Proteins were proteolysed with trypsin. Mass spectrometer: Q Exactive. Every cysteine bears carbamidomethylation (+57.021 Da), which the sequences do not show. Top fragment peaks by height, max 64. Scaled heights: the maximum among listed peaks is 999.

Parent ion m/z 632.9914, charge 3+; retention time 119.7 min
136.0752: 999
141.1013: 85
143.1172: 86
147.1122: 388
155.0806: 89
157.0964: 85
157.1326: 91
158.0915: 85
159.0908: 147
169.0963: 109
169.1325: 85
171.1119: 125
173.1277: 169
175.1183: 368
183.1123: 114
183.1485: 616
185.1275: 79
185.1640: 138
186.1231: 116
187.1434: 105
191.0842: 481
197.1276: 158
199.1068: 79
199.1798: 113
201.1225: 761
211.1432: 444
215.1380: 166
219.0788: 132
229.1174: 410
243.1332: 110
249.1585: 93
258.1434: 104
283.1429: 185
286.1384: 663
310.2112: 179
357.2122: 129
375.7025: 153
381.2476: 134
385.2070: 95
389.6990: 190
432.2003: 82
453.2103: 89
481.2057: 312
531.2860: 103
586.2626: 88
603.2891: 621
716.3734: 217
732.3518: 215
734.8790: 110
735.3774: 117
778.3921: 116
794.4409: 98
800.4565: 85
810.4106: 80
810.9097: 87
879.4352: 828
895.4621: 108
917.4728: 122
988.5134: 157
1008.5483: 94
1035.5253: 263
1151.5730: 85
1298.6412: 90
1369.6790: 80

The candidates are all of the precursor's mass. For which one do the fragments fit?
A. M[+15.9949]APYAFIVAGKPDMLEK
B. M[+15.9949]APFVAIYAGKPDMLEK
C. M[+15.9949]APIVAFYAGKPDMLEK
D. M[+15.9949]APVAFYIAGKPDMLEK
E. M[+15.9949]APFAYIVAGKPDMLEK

Answer C: M[+15.9949]APIVAFYAGKPDMLEK.

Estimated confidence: confident
Peak annotations: 136.0752: imm. Y; 147.1122: y1; 155.0806: b2-CH4SO; 191.0842: a2; 219.0788: b2; 258.1434: y2-H2O; 310.2112: internal-PIV; 381.2476: internal-APIV; 453.2103: internal-AFYA; 732.3518: y6; 734.8790: y13^2+; 735.3774: y13^2+ isotope; 917.4728: y8; 988.5134: y9; 1151.5730: y10; 1298.6412: y11; 1369.6790: y12